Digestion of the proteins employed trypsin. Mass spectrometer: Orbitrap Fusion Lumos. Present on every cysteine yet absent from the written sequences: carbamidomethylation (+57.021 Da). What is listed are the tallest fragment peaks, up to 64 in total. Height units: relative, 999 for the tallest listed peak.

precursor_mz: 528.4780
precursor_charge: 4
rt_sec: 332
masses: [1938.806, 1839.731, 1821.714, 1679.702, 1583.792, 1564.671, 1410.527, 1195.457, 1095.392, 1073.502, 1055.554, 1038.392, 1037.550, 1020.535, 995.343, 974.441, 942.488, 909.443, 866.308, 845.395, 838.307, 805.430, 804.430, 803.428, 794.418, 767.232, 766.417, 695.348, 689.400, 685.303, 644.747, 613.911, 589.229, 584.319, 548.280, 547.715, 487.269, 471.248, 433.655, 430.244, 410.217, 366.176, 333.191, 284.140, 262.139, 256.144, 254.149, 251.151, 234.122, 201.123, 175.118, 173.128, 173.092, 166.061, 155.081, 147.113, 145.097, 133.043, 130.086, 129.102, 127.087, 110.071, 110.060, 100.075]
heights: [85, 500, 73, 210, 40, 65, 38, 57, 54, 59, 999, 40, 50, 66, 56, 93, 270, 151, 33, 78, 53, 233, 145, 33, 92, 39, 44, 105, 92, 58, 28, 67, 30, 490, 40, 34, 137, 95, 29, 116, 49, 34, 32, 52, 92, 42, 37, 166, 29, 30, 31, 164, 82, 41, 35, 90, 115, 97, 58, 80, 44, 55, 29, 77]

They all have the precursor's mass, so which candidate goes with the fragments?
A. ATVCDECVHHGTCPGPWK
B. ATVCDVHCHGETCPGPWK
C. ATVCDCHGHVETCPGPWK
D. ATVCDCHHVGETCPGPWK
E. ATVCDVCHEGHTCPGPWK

C, which is ATVCDCHGHVETCPGPWK. The number of matched b and y ions is 12 for A, 13 for B, 15 for C, 13 for D and 12 for E.

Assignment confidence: almost certain, 99%
Fragment matches: y15 = 1839.731 | y5 = 584.319 | y14 = 1679.702 | y4 = 487.269 | y3 = 430.244 | a2 = 145.097 | immonium C(cam) = 133.043 | y8 = 974.441 | y1 = 147.113 | y16 = 1938.806 | b2 = 173.092 | y1-H2O = 129.102 | y7 = 845.395 | y15-H2O = 1821.714 | y15+++ = 613.911 | y13 = 1564.671 | y9 = 1073.502 | y1-NH3 = 130.086 | immonium H = 110.071 | b9 = 1038.392 | b3-H2O = 254.149 | b2-H2O = 155.081 | internal HVE = 366.176 | y2 = 333.191